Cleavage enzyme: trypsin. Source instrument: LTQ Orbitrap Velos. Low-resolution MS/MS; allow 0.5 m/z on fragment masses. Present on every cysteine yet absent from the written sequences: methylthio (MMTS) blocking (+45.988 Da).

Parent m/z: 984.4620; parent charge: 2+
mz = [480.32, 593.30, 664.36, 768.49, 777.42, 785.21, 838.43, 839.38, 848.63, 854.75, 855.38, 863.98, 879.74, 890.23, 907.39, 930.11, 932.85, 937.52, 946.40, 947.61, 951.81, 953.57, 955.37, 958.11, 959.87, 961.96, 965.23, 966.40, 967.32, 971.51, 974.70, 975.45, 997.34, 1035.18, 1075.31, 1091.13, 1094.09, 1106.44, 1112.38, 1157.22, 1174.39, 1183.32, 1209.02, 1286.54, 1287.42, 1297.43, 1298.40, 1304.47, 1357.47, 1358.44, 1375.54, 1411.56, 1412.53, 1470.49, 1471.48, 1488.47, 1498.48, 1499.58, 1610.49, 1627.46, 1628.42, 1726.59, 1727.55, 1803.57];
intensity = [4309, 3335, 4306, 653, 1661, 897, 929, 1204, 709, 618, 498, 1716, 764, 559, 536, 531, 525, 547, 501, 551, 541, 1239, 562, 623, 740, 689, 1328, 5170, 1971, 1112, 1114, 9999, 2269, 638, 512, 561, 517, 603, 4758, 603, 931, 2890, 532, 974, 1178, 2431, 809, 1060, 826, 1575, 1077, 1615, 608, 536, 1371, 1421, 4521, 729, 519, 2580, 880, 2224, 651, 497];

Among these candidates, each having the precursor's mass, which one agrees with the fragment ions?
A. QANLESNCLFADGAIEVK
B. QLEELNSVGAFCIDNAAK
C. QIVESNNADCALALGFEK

Candidate C. b and y ions matched: 1 for A, 2 for B and 19 for C.

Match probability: 99%
Fragment annotation: 480.32 (y4), 593.30 (y5), 664.36 (y6), 777.42 (y7), 997.34 (y9), 1112.38 (y10), 1183.32 (y11), 1297.43 (y12), 1411.56 (y13), 1498.48 (y14), 1627.46 (y15), 1726.59 (y16), 863.98 (y16^2), 785.21 (b7), 971.51 (b9), 1304.47 (b12), 1375.54 (b13), 1488.47 (b14), 1610.49 (y15-17), 854.75 (y16-18^2), 838.43 (b8-18), 839.38 (b8-17), 1174.39 (b11-17), 1286.54 (b12-18), 1287.42 (b12-17), 1357.47 (b13-18), 1358.44 (b13-17), 1470.49 (b14-18), 1471.48 (b14-17), 1803.57 (b17-18), 975.45 (precursor-18^2), 1298.40 (y12 M+1), 1412.53 (y13 M+1), 1499.58 (y14 M+1), 1628.42 (y15 M+1), 1727.55 (y16 M+1)